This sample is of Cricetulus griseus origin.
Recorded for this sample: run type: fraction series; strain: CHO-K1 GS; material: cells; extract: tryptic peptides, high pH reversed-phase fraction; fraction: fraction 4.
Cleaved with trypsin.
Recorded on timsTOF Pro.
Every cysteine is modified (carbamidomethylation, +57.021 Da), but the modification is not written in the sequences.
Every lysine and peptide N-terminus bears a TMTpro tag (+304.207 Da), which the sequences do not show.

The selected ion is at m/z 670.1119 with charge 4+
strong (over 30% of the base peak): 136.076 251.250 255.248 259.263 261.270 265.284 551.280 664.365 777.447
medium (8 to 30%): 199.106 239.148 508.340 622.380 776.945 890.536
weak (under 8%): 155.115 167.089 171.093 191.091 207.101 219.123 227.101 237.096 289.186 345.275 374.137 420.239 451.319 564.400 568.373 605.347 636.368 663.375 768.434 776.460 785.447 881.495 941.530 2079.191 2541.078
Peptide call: DMIILPEM(ox)VGSMVGVYNGK
Estimated confidence: toss-up, 50%
Lower-ranked matches: DMIILPEMVGSM(ox)VGVYNGK (toss-up, 45%)
Precursor neutral mass: 2676.418 Da
Fragment annotation (top candidate): y1 451.319 | y2 508.340 | y3 622.380 | y4 785.447 | y6 941.530 | b1 420.239 | b2 551.280 | b3 664.365 | b4 777.447 | b5 890.536 | a3 636.368 | int(PEM(ox)) 374.137 | imm Y 136.076